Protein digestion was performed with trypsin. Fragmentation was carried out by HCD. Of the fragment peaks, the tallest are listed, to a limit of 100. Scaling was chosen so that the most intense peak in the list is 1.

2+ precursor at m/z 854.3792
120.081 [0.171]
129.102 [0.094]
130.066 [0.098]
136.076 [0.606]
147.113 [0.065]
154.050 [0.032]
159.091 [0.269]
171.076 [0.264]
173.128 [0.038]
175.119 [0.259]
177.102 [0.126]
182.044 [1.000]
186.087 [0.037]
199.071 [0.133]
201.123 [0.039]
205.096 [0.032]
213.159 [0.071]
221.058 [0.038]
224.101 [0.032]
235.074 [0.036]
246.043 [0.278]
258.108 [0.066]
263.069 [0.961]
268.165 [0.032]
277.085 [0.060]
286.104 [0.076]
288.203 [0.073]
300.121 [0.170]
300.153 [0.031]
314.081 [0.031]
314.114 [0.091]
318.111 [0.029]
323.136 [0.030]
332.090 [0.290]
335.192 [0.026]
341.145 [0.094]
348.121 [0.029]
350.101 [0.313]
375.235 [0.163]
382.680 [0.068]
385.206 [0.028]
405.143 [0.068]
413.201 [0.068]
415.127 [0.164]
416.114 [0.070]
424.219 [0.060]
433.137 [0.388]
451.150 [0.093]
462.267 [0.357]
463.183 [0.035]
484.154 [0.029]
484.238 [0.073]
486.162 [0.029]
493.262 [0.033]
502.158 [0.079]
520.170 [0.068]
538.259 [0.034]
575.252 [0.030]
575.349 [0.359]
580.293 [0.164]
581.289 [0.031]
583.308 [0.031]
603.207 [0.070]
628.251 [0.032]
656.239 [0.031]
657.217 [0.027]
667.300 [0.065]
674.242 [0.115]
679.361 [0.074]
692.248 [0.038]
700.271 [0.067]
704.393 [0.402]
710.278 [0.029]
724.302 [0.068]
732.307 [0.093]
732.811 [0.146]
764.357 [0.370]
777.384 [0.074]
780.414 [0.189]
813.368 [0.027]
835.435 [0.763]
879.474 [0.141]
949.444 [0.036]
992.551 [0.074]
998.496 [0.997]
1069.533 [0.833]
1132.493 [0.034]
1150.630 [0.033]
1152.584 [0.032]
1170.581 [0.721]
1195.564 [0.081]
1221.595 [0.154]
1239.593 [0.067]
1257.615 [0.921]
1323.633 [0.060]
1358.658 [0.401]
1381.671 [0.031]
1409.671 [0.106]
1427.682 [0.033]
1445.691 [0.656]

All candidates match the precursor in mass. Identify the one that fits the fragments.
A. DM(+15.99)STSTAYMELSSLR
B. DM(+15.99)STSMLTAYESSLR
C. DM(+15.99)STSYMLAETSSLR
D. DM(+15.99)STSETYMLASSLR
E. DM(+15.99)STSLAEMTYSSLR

Candidate A, DM(+15.99)STSTAYMELSSLR.

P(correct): 0.99
Annotated peaks:
m/z 175.119: y1
m/z 288.203: y2
m/z 375.235: y3
m/z 462.267: y4
m/z 575.349: y5
m/z 704.393: y6
m/z 835.435: y7
m/z 998.496: y8
m/z 1069.533: y9
m/z 1170.581: y10
m/z 1257.615: y11
m/z 1358.658: y12
m/z 1445.691: y13
m/z 263.069: b2
m/z 350.101: b3
m/z 451.150: b4
m/z 1239.593: y11-H2O
m/z 1427.682: y13-H2O
m/z 199.071: b2-CH4SO
m/z 286.104: b3-CH4SO
m/z 332.090: b3-H2O
m/z 433.137: b4-H2O
m/z 520.170: b5-H2O
m/z 692.248: b7-H2O
m/z 235.074: a2
m/z 173.128: internal LS-CO
m/z 201.123: internal LS
m/z 136.076: immonium Y